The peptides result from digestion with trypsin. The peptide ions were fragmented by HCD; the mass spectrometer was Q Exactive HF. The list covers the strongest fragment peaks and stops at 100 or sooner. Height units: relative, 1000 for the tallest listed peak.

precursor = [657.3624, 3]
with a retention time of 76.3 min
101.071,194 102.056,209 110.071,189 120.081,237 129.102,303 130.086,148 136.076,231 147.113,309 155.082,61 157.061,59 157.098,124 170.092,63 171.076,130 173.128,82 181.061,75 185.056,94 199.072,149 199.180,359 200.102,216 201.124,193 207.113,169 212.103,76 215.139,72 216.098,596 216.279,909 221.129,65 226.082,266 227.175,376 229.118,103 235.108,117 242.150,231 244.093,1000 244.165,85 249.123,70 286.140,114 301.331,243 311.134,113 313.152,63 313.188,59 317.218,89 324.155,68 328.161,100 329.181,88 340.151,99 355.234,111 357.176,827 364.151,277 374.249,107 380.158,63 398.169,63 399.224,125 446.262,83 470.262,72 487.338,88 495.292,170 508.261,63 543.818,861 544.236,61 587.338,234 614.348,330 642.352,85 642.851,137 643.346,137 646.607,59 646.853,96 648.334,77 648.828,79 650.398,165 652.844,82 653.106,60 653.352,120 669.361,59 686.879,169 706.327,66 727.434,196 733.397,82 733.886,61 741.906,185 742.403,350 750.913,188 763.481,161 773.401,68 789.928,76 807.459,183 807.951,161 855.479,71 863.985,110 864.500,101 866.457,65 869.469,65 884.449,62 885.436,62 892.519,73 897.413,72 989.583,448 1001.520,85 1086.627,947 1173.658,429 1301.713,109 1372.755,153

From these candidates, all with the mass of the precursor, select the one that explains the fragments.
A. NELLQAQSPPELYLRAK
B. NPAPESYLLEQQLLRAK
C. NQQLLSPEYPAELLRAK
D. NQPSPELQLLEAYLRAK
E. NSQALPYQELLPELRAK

A, which is NELLQAQSPPELYLRAK.

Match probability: 99%
Annotated peaks: imm. Q at 101.071; imm. E at 102.056; y1-H2O at 129.102; y1-NH3 at 130.086; imm. Y at 136.076; y1 at 147.113; internal LL-CO at 199.180; internal QA at 200.102; y2-NH3 at 201.124; a2 at 216.098; b2-H2O at 226.082; internal LL at 227.175; internal LQ at 242.150; b2 at 244.093; internal QSP at 313.152; internal LQA at 313.188; internal PPE at 324.155; internal QAQ at 328.161; a3 at 329.181; b3-NH3 at 340.151; internal LLQ at 355.234; b3 at 357.176; y3 at 374.249; b4 at 470.262; y4 at 487.338; y8^2 at 495.292; y9^2 at 543.818; y10^2 at 587.338; y11-H2O^2 at 642.352; y11-NH3^2 at 642.851; y5 at 650.398; b6 at 669.361; y12^2 at 686.879; y13-H2O^2 at 741.906; y13-NH3^2 at 742.403; y13^2 at 750.913; y6 at 763.481; y14^2 at 807.459; y15-NH3^2 at 855.479; y15^2 at 863.985; b8 at 884.449; y7 at 892.519; y8 at 989.583; y9 at 1086.627; y10 at 1173.658; y11 at 1301.713; y12 at 1372.755